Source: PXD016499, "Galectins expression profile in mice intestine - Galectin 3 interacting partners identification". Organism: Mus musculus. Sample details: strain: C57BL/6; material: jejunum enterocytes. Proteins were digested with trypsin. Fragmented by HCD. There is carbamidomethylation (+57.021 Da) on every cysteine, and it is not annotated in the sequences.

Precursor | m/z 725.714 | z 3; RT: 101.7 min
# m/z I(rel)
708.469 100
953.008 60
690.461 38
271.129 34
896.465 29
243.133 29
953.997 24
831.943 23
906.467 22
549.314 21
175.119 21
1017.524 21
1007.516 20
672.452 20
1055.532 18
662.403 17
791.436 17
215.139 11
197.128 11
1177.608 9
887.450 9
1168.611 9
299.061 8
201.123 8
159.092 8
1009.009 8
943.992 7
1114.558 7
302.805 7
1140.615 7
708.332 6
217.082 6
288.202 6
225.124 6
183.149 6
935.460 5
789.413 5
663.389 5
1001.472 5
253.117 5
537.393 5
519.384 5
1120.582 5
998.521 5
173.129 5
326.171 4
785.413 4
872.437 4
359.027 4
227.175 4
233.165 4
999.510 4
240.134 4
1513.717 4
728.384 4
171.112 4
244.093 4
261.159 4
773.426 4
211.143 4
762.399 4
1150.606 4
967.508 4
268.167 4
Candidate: (+42.01)-VELESRLEGLTDEINFLR
Reliability: fair
Measured neutral mass: 2174.120 Da
Identified fragments: y16 2+ at 953.008; b2 at 271.129; y15 2+ at 896.465; a2 at 243.133; y14 2+ at 831.943; y7 at 906.467; y4 at 549.314; y1 at 175.119; y17 2+ at 1017.524; y8 at 1007.516; b9 at 1055.532; y5 at 662.403; y6 at 791.436; internal-LT at 215.139; internal-LT-H2O at 197.128; y10 at 1177.608; y15-H2O 2+ at 887.450; b10 at 1168.611; y17-NH3 2+ at 1009.009; y16-H2O 2+ at 943.992; internal-ES at 217.082; y2 at 288.202; b16-H2O 2+ at 935.460; b2-H2O at 253.117; y9 at 1120.582; b8 at 998.521; internal-FL-CO at 233.165; b13 at 1513.717; internal-GL at 171.112; internal-FL at 261.159; y6-H2O at 773.426; b10-H2O at 1150.606